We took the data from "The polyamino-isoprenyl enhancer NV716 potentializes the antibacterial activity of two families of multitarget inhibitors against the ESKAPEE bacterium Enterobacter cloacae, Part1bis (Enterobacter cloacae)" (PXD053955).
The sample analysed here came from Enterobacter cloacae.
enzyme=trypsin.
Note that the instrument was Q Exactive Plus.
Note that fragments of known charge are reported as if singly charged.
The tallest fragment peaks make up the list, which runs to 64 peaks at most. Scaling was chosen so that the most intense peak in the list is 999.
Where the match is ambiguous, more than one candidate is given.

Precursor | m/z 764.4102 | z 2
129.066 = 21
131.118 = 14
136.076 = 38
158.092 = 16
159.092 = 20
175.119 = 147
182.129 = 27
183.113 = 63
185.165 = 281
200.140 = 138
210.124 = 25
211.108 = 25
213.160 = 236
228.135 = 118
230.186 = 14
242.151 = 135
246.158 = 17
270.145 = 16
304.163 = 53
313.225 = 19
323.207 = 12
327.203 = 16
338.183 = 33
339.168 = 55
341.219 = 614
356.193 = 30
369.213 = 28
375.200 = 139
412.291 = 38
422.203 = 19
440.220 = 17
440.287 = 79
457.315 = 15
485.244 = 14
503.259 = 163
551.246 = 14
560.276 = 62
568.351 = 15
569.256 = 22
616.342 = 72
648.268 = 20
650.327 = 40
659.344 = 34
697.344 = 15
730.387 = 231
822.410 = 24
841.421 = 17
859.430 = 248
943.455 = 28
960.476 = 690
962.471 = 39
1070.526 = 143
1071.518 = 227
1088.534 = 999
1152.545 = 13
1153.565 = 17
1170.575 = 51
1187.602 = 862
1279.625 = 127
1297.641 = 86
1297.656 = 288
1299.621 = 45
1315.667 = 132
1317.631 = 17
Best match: VLQVQTENLQAER (confidence 99%)
Modifications: none; Elemental formula: C64H110N20O23; Calculated mass: 1526.8053 Da; Error: +0.4 ppm; Cleavages seen: 11 of 12; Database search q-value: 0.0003; Protein match: Serine--tRNA ligase (serS, A0A7H8UIK7); Observed mass: 1526.806 Da; Order not shown by the fragments: V1-L2
Peak labels: y1+ at 175.119; y2+ at 304.163; y3+ at 375.200; y4+ at 503.259; y5+ at 616.342; y6+ at 730.387; y7+ at 859.430; y8+ at 960.476; y9+ at 1088.534; y10+ at 1187.602; y11+ at 1315.667; b2+ at 213.160; b3+ at 341.219; b4+ at 440.287; b5+ at 568.351; y1-NH3+ at 158.092; y4-H2O+ at 485.244; y7-H2O+ at 841.421; y8-NH3+ at 943.455; y9-H2O+ at 1070.526; y9-NH3+ at 1071.518; y10-NH3+ at 1170.575; y11-H2O+ at 1297.656; b3-H2O+ at 323.207; a2+ at 185.165; a3+ at 313.225; a4+ at 412.291; int. QV-CO at 200.140; int. QV at 228.135; int. LQ at 242.151; int. QVQ at 356.193